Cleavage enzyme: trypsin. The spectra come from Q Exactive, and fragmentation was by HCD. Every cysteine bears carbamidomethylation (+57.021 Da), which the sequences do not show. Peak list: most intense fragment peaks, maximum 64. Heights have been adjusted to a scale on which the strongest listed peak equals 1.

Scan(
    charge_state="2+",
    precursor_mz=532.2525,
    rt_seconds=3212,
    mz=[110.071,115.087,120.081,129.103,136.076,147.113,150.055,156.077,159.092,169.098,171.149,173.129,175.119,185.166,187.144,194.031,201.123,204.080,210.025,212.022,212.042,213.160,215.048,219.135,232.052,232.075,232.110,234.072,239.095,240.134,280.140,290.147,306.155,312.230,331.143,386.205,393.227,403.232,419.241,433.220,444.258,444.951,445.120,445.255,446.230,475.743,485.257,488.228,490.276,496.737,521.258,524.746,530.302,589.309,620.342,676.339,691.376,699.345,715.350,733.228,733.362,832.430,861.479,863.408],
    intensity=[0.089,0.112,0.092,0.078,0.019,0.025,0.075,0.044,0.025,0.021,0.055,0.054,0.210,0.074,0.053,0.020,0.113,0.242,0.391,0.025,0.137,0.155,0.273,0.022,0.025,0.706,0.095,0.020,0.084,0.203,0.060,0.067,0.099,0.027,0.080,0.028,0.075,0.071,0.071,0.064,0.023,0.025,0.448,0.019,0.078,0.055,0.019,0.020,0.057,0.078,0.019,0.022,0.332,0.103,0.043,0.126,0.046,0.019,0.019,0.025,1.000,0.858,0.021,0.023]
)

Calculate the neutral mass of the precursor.
1062.490 Da, from (m/z − 1.00728) × 2.

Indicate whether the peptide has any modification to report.
No, nothing to report.

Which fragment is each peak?
- y1, 175.119
- y2, 290.147
- y3, 403.232
- y4, 589.309
- y5, 676.339
- y6, 733.362
- y7, 832.430
- y8++, 496.737
- b2, 232.075
- b3, 331.143
- y3-NH3, 386.205
- y6-H2O, 715.350
- a2, 204.080
- imm W, 159.092

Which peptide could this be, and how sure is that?
ACVGSWLDR, 0.99

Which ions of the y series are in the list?
y1, y2, y3, y4, y5, y6, y7 and y8.